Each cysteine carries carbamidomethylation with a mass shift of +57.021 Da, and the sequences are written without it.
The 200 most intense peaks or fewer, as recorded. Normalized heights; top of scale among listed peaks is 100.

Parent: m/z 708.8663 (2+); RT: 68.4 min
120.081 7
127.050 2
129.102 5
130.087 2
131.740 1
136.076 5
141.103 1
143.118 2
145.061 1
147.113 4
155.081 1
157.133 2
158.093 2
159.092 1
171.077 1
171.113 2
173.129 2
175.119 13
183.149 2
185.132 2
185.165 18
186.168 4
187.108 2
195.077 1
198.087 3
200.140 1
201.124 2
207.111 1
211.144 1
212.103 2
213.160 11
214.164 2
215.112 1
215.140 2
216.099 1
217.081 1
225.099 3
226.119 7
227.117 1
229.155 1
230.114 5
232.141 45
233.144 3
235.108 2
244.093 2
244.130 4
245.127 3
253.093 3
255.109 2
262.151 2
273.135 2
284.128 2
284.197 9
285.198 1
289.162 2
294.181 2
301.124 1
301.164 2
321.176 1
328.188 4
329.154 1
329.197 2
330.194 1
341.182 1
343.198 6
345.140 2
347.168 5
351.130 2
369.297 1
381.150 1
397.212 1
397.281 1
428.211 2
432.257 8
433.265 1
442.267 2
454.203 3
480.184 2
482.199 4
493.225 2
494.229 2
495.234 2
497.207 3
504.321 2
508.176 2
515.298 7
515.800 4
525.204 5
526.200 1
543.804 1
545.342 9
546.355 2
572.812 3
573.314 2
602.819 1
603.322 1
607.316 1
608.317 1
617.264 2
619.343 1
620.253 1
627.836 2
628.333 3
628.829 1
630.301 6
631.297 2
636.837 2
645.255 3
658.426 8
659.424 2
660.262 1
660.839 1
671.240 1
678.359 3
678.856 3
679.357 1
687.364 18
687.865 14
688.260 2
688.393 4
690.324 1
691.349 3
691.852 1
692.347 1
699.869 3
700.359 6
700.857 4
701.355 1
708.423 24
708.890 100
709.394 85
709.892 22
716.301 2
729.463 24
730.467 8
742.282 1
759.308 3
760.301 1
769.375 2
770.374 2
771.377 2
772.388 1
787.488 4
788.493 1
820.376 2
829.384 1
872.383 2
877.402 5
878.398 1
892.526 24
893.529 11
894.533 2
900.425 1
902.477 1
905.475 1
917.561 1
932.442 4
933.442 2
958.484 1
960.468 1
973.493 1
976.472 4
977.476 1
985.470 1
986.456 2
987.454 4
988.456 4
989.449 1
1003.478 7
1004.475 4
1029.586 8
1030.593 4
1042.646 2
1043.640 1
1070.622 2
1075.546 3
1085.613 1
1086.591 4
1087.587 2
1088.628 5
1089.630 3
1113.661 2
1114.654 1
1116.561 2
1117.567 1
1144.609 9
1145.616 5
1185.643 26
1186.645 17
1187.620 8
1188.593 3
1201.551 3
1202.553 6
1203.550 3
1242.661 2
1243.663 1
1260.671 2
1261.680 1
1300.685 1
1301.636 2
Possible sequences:
1. [Carbamyl]-TQDHYAILGLSR (85%)
Modified residues: carbamylation on the N-terminus | Elemental formula: C61H97N19O20 | Monoisotopic mass: 1415.7157 Da | Explained intensity: 24% | Bonds covered: 10 of 11
Peak assignments:
- 175.119: y1
- 262.151: y2
- 432.257: y4
- 545.342: y5
- 658.426: y6
- 729.463: y7
- 892.526: y8
- 1029.586: y9
- 515.298: y9^2
- 1144.609: y10
- 572.812: y10^2
- 636.837: y11^2
- 145.061: b1
- 525.204: b4
- 759.308: b6
- 872.383: b7
- 985.470: b8
- 158.093: y1-NH3
- 627.836: y11-H2O^2
- 628.333: y11-NH3^2
- 255.109: b2-H2O
- 508.176: b4-NH3
- 671.240: b5-NH3
- 742.282: b6-NH3
- 245.127: a2
- 497.207: a4
- 699.869: prec-H2O^2
- 700.359: prec-NH3^2
- 284.197: internal ILG
- 381.150: internal QDH
- 397.281: internal ILGL
- 136.076: immonium Y
- 285.198: internal ILG 13C
- 433.265: y4 13C
- 515.800: y9^2 13C
- 573.314: y10^2 13C
- 628.829: y11-NH3^2 13C
- 659.424: y6 13C
- 700.857: prec-NH3^2 13C
- 701.355: prec-NH3^2 13C2
- 730.467: y7 13C
- 893.529: y8 13C
- 894.533: y8 13C2
- 1030.593: y9 13C
- 1145.616: y10 13C

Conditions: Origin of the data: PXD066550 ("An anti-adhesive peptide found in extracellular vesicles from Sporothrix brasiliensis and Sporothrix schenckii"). Sample: Sporothrix sp. The proteins had been digested by trypsin. Fragmentation was carried out by HCD, with Orbitrap Exploris 480 as the instrument.